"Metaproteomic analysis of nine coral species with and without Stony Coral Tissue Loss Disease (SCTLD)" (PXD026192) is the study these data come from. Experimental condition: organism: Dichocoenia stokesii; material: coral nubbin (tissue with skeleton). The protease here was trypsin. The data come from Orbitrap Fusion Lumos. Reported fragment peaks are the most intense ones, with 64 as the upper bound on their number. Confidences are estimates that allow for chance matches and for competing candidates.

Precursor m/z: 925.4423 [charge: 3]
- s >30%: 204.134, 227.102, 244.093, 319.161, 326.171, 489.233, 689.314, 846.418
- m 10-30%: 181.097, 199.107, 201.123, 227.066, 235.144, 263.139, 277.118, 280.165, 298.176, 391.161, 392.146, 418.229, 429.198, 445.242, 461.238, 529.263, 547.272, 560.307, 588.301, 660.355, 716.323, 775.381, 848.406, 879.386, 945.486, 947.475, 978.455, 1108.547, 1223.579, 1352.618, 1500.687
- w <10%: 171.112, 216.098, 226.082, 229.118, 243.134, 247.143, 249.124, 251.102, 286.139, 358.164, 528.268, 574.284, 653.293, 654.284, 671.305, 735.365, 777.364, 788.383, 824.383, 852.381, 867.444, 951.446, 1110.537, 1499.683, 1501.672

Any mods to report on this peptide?
Yes, this peptide carries deamidation on N14.

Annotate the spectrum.
171.11 internal VA | 181.10 internal PT-H2O | 199.11 internal PT | 201.12 internal TV | 204.13 y(2) | 216.10 a(2) | 226.08 b(2)-H2O | 227.07 b(2)-NH3 | 227.10 internal PE | 229.12 internal EV | 235.14 internal VY-CO | 243.13 internal IE | 244.09 b(2) | 247.14 internal VF | 249.12 internal FE-CO | 263.14 internal VY | 277.12 internal FE | 280.17 internal VPT-H2O | 286.14 internal VAD | 298.18 internal VPT | 319.16 y(3) | 326.17 internal PEV | 391.16 b(3) | 392.15 internal FEN(deam) | 418.23 y(4) | 429.20 internal ADIE | 445.24 internal PTVF | 461.24 internal YVPT | 489.23 internal PEVY | 529.26 y(5)-H2O | 547.27 y(5) | 574.28 internal PTVFE | 588.30 internal PEVYV | 660.36 y(6) | 689.31 internal PTVFEN(deam) | 716.32 b(6) | 775.38 y(7) | 846.42 y(8) | 879.39 b(7) | 945.49 y(9) | 978.46 b(8) | 1108.55 y(10) | 1223.58 y(11) | 1352.62 y(12) | 1499.68 y(13) | 1500.69 y(13) iso1

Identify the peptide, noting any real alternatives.
DQFPEVYVPTVFEN(deam)YVADIEVDGK
P(correct): 0.98
Lower-ranked matches: none close